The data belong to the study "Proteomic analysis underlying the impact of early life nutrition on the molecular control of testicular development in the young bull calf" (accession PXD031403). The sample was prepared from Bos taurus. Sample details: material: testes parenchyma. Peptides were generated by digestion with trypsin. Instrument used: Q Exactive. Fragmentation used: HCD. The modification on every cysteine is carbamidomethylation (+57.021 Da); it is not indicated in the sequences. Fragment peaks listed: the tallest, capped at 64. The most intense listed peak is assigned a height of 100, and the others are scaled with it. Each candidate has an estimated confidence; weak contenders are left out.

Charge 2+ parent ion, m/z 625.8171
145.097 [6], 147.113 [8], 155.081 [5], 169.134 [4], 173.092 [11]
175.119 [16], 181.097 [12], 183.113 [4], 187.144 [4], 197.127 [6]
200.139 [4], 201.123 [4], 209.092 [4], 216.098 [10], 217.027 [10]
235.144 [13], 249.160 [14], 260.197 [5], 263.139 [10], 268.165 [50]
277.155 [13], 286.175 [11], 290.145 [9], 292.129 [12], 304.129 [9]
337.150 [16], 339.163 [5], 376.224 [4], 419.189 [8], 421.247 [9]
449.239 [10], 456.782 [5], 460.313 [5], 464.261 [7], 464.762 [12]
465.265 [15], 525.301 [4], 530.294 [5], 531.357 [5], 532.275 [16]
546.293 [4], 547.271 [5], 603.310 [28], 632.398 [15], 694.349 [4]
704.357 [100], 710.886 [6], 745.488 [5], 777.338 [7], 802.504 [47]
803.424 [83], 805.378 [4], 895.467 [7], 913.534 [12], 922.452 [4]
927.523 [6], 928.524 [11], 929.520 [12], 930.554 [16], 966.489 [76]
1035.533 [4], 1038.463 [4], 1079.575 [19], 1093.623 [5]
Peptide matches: {"SQIDIFPSESK": "55%"}
Assigned peaks:
| m/z | ion |
|---|---|
| 704.357 | b(6) |
| 216.098 | b(2) |
| 147.113 | y(1) |
| 547.271 | y(5) |
| 339.163 | y(6)-NH3 2+ |
| 1035.533 | y(9) |
| 922.452 | y(8) |
| 694.349 | y(6) |